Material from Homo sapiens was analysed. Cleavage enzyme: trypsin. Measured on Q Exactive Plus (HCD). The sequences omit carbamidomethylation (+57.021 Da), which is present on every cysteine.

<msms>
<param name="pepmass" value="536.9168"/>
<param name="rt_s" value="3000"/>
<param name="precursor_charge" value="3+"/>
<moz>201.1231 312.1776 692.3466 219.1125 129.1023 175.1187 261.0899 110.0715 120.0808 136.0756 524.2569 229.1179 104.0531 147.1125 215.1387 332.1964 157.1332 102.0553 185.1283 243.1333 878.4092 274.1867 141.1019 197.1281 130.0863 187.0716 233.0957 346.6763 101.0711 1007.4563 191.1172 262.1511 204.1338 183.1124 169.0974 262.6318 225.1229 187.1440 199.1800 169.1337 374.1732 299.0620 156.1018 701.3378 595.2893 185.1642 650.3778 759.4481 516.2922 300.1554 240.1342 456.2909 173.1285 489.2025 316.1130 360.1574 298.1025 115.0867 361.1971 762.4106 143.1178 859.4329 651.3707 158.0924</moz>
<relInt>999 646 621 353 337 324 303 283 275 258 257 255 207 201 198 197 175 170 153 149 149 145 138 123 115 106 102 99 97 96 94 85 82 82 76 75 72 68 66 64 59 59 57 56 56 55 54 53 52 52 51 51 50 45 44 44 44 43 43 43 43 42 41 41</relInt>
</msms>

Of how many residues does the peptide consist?
It contains 14 residues.

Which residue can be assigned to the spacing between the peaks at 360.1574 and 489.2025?
Gap: 129.0451 | Match: glutamate (E) | Residue mass: 129.0426

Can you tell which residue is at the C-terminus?
R, arginine.

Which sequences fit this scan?
DIMEIEGEPAPDHR (prob. 0.99)

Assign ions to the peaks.
102.06	E immonium
104.05	M immonium
110.07	H immonium
141.10	internal-PA-CO
158.09	y1-NH3
169.10	internal-PA
175.12	y1
187.07	internal-EG
201.12	a2
215.14	internal-EI-CO
225.12	internal-EI-H2O
229.12	b2
233.10	internal-ME-CO
243.13	internal-EI
261.09	internal-ME
262.63	y4²⁺
298.10	internal-EGE-H2O
300.16	internal-IEG
312.18	y2
316.11	internal-EGE
346.68	y6²⁺
360.16	b3
374.17	internal-IME
489.20	b4
524.26	y4
595.29	y5
692.35	y6
878.41	y8
1007.46	y9

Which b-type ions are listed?
b2, b3 and b4.

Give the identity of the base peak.
The ion a2 accounts for m/z 201.1231: the first 2 residues (DI), charge 1+, minus CO.